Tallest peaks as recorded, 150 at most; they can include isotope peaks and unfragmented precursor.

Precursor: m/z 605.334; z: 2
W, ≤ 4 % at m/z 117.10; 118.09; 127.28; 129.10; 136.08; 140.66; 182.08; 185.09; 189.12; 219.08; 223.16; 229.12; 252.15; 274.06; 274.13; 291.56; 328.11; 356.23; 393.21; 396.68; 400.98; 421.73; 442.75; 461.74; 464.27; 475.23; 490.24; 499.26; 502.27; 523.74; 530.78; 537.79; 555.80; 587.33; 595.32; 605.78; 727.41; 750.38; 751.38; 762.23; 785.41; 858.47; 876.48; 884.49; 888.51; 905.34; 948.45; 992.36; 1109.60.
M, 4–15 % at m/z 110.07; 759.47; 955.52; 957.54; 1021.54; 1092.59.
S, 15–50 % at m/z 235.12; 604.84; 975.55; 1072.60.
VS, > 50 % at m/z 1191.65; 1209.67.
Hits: {"HPSETRTLVAV": "secure, 99%"}
Elemental formula: C52H88N16O17; Calculated monoisotopic mass: 1208.6513 Da; Bond coverage: 7 of 10; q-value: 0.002; Source protein: WD repeat-containing protein 76 (WDR76, Q9H967); Observed mass: 1208.653 Da
Annotated peaks: {"1209.67": "precursor", "1072.60": "y(10)", "975.55": "y(9)", "235.12": "b(2)", "110.07": "imm. H", "957.54": "y(9)-H2O", "1092.59": "b(10)", "759.47": "y(7)", "1021.54": "b(9)", "888.51": "y(8)", "189.12": "y(2)", "461.74": "b(8)++", "502.27": "b(9)-H2O++", "537.79": "b(10)-H2O++", "396.68": "b(7)-NH3++", "118.09": "y(1)"}

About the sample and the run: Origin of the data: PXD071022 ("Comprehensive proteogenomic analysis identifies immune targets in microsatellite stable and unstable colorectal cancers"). The sample comes from Homo sapiens. Conditions of this sample: material: primary tumor tissue (colon); clinical group: colorectal adenocarcinoma; extract: HLA class I peptides (W6/32 immunoprecipitation). The peptides went into the measurement without being digested by a protease. Note that the instrument was Orbitrap Ascend.